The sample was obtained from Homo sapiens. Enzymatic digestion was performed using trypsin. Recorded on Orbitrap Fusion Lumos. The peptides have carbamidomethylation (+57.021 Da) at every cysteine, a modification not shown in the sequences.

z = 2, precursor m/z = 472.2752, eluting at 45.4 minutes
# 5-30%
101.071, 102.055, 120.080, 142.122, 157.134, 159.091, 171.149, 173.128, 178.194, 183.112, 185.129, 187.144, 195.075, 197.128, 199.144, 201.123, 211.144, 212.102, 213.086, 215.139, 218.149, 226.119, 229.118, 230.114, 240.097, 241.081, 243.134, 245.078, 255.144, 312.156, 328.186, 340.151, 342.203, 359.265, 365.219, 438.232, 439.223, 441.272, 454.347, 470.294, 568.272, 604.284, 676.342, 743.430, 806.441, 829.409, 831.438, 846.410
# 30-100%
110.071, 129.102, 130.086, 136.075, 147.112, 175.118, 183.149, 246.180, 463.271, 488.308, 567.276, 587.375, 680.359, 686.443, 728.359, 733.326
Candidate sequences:
  QEVVELVK (firm)
Formula: C42H74N10O14
Theoretical neutral mass: 942.5386 Da
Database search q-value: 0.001
Order not fixed by the main ion series: Q1-E2
Labelled peaks: 463.271 p-H2O²⁺; 147.112 y1; 587.375 y5; 488.308 y4; 129.102 y1-H2O; 686.443 y6; 567.276 b5-H2O; 680.359 b6-H2O; 130.086 y1-NH3; 246.180 y2; 215.139 internal EL-CO; 201.123 internal EV-CO; 359.265 y3; 340.151 b3-NH3; 229.118 internal EV; 441.272 internal VVEL; 102.055 imm. E; 328.186 internal EVV; 342.203 internal VEL; 470.294 y4-H2O; 438.232 b4-H2O; 101.071 a1; 230.114 a2; 171.149 internal VV-CO; 240.097 b2-H2O; 199.144 internal VV; 243.134 internal EL; 241.081 b2-NH3